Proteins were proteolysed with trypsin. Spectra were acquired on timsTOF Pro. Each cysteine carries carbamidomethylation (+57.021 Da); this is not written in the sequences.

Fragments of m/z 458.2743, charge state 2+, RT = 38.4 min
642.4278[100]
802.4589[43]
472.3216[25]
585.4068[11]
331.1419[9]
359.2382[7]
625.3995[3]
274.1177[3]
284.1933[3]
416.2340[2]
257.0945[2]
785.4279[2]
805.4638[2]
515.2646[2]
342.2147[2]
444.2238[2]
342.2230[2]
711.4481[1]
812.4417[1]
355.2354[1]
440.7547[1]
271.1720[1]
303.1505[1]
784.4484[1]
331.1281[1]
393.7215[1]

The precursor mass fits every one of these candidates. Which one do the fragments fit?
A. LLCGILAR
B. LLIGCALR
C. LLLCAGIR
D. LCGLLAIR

Option D. Totals of matched b and y ions: 4 for A, 2 for B, 1 for C and 8 for D.

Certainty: 99%
Ion assignments:
642.4278,y6
802.4589,y7
472.3216,y4
585.4068,y5
331.1419,b3
359.2382,y3
625.3995,y6-NH3
274.1177,b2
284.1933,int. GLL
785.4279,y7-NH3
342.2147,y3-NH3
444.2238,b4
271.1720,y2-NH3
303.1505,a3